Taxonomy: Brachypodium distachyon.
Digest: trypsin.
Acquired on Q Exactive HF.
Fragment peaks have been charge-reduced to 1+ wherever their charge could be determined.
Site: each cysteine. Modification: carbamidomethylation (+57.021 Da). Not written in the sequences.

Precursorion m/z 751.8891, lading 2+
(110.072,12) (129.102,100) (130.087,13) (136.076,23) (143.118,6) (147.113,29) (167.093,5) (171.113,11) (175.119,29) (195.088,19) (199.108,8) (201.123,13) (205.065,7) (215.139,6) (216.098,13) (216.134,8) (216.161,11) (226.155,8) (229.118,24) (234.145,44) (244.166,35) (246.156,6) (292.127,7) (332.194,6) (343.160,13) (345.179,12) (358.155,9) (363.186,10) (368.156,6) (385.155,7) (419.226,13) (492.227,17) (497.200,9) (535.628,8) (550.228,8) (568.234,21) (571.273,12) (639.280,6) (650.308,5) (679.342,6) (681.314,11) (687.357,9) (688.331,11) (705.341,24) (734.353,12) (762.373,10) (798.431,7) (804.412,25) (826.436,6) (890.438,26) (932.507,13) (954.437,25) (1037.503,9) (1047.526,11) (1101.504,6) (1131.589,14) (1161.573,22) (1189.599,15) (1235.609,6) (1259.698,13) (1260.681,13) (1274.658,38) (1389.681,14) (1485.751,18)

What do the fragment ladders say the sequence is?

The uncharged mass of the precursor at m/z 751.8891 (2+) is 1501.764 Da.

y series | from C-terminus | start H2O + H+ (19.018):
y1 147.113: +128.095 = K
y2 234.145: +87.032 = S
y3 363.186: +129.041 = E
y4 492.227: +129.041 = E
y6 705.341: +213.114 = a gap that may be G + R, or N + V (this step gives no order)
y7 804.412: +99.071 = V
y8 932.507: +128.095 = K
y9 1047.526: +115.019 = D
y10 1161.573: +114.047 = N
y11 1274.658: +113.085 = L/I
y12 1389.681: +115.023 = D
Mass difference, last y ion to MH+: 113.09 = L/I

b-ion series, N-terminus onward, starting at 1.007 (a proton):
b2 229.118: +228.111 = a gap that may be D + L/I, or E + V, or M + P (this step gives no order)
b? 571.273: +342.155 = residues left unassigned
b? 798.431: +227.158 = a gap that may be A + R, or K + V (this step gives no order)

The steps fix LDLNDKV<213.114>EESK, where a mass stands for residues that they leave open. L is written for L/I.

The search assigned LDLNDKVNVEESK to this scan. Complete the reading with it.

213.114 Da is NV, whose residues add up to 213.111.
Peptide mass: 1501.762 Da (calculated).

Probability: 99%
Explained peaks: y1-H2O 129.102, y1-NH3 130.087, y1 147.113, a2 201.123, y2-H2O 216.134, b2 229.118, y2 234.145, int(DLN) 343.160, y3-H2O 345.179, y3 363.186, y4 492.227, b5 571.273, y6 705.341, b7 798.431, y7 804.412, y8 932.507, y9 1047.526, y10 1161.573, y11 1274.658, y12 1389.681